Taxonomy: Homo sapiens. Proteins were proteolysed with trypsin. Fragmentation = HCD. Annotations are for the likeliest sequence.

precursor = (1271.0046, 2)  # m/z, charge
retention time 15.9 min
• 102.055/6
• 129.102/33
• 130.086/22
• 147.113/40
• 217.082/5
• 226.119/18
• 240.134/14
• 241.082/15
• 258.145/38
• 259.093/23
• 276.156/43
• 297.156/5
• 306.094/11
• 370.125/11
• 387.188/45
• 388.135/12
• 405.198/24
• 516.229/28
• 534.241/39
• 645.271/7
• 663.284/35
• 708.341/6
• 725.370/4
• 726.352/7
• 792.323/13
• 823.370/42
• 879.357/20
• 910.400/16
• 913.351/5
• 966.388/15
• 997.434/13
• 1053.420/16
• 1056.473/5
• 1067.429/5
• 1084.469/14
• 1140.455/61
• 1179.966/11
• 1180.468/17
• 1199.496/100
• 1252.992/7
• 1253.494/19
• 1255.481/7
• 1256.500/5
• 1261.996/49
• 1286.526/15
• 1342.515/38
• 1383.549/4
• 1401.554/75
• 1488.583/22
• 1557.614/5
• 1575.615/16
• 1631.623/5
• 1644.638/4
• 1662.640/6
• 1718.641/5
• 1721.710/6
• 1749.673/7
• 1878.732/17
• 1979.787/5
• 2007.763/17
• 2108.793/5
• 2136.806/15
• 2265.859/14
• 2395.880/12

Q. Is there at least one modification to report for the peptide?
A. Yes. Present: cyclisation to pyroglutamate on the N-terminus.

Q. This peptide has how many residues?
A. The peptide is 24 residues long.

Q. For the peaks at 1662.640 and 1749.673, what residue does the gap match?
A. The residue mass of serine (S) is 87.032, which matches the gap of 87.033.

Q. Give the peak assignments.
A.
  147.11 y1
  276.16 y2
  405.20 y3
  534.24 y4
  663.28 y5
  792.32 y6
  879.36 y7
  966.39 y8
  1053.42 y9
  1140.46 y10
  1255.48 y11
  1342.52 y12
  1718.64 y16
  1179.97 y22++
  708.34 b7
  823.37 b8
  910.40 b9
  997.43 b10
  1084.47 b11
  1199.50 b12
  1286.53 b13
  1401.55 b14
  1488.58 b15
  1575.62 b16
  1662.64 b17
  1749.67 b18
  1878.73 b19
  2007.76 b20
  2136.81 b21
  2265.86 b22
  129.10 y1-H2O
  130.09 y1-NH3
  258.15 y2-H2O
  387.19 y3-H2O
  516.23 y4-H2O
  645.27 y5-H2O
  1383.55 b14-H2O
  1557.61 b16-H2O
  1644.64 b17-H2O
  1056.47 a11
  1262.00 p-H2O++
  217.08 SE internal
  226.12 PQ internal
  241.08 EE-H2O internal
  259.09 EE internal
  297.16 APQ internal
  370.13 EEE-H2O internal
  388.14 EEE internal
  102.06 immonium E
  1180.47 y22++ 13C

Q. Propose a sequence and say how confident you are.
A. (pyro)-QAPQGSRDSSSDSDSSSSEEEEEK (confidence 99%)

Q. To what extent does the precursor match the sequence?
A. The m/z should be 1271.0026 in theory, so the error is +1.6 ppm.

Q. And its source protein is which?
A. Nucleolar and coiled-body phosphoprotein 1 (NOLC1, Q14978), residues 461 to 484.

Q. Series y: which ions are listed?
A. y1, y2, y3, y4, y5, y6, y7, y8, y9, y10, y11, y12, y16 and y22.